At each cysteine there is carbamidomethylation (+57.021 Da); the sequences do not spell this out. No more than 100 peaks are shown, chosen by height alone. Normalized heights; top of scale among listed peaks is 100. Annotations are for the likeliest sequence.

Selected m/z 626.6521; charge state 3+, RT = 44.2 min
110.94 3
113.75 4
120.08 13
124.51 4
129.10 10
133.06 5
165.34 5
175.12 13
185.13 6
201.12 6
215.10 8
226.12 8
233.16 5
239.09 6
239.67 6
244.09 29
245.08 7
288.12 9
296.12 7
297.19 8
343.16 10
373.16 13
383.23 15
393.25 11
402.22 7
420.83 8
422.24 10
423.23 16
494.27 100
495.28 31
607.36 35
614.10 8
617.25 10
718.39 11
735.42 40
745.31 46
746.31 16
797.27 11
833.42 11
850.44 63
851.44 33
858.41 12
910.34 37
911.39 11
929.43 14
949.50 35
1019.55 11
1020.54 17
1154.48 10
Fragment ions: 120.08: Imm-F; 129.10: y_1-H2O; 185.13: LA internal; 215.10: VD internal; 244.09: DQ internal; 288.12: b_3; 343.16: VDQ internal; 607.36: y_5; 617.25: b_6; 718.39: y_6-NH3; 735.42: y_6; 745.31: b_7; 746.31: b_7 isotope; 850.44: y_7; 851.44: y_7 isotope; 858.41: b_8; 929.43: b_9; 949.50: y_8; 1020.54: y_9
Candidate: TGESQNQLAVDQIAFQ[+0.9840]K, probability 75% or TGESQNQLAVDQ[+0.9840]IAFQK, probability 10%
Source protein: Fanconi anemia group D2 protein (FANCD2, Q9BXW9) | Protein positions: 61-77 | Taxon: Homo sapiens

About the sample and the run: The sample was taken from Homo sapiens. enzyme=trypsin. Precursors were fragmented using HCD.